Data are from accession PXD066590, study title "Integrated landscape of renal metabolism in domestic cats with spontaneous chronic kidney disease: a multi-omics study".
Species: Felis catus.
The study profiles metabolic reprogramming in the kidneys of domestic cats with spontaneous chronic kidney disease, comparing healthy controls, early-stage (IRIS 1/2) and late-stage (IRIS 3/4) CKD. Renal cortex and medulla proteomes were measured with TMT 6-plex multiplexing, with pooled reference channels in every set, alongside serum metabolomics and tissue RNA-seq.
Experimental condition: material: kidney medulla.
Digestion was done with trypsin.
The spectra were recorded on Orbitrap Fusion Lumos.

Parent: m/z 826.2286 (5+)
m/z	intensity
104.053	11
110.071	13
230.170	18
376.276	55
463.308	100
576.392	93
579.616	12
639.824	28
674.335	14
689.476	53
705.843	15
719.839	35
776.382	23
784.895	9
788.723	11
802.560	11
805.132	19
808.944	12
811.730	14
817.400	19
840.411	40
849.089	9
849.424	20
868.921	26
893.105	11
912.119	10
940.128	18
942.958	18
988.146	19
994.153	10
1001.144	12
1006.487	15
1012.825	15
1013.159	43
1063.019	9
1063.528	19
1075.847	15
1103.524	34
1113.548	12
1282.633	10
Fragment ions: 104.053: immonium M; 110.071: immonium H; 230.170: intact tag; 376.276: y1; 463.308: y2; 576.392: y3; 639.824: b7^2; 689.476: y4; 719.839: b8^2; 776.382: b9^2; 802.560: y5; 817.400: b17^3; 840.411: b10^2; 868.921: b11^2; 893.105: b20^3; 912.119: b21^3; 1006.487: b13^2; 1012.825: b25^3; 1013.159: b25^3 M+1; 1063.019: b14^2; 1063.528: b14^2 M+1; 1113.548: b15^2
Suggested sequence: [TMT6plex]-K[TMT6plex]EAESC[Carbamidomethyl]DC[Carbamidomethyl]LQGFQLTHSLGGGTGSGMGTLLISK[TMT6plex] (near certain, 99%)
Precursor error: -1.0 ppm
Matched intensity: 71%
Backbone bonds with an ion: 17 of 32
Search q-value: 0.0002
Stretches of unproven order: K1-D7, F12-Q13, H16-S17, L18-G20, T22-G25, M26-T28